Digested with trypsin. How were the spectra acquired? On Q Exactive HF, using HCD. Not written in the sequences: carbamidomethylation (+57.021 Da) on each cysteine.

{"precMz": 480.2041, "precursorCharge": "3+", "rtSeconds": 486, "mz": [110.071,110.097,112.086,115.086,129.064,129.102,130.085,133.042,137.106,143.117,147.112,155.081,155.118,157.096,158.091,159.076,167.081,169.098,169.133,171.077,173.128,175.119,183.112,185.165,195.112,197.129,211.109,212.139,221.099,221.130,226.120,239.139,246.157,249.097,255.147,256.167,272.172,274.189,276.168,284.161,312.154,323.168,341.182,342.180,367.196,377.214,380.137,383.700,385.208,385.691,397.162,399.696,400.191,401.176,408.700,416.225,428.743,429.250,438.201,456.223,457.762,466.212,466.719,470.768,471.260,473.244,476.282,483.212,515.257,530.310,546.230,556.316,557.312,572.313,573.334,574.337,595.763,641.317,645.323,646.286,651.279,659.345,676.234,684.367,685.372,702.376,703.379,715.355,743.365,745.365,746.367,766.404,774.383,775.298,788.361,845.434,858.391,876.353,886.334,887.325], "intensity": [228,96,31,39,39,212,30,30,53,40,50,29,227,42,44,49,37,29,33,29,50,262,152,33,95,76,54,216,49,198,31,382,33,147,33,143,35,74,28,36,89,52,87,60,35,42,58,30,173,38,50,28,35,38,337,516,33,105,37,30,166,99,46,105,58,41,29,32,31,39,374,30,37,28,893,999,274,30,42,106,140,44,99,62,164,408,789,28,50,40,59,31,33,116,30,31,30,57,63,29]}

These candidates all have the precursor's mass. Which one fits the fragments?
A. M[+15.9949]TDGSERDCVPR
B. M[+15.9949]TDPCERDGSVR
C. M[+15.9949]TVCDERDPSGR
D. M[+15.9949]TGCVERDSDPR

Option C. Ion types: b and y; matched: 5 for A, 4 for B, 7 for C and 5 for D.

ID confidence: 0.99
Fragment matches:
m/z 112.086: imm(R-NH3)
m/z 133.042: imm(C(cam))
m/z 158.091: y1-NH3
m/z 175.119: y1
m/z 284.161: b3-CH4SO
m/z 399.696: y7-H2O++
m/z 400.191: y7-NH3++
m/z 408.700: y7++
m/z 416.225: y4
m/z 466.212: y8++
m/z 546.230: y9++
m/z 595.763: y10++
m/z 646.286: y11++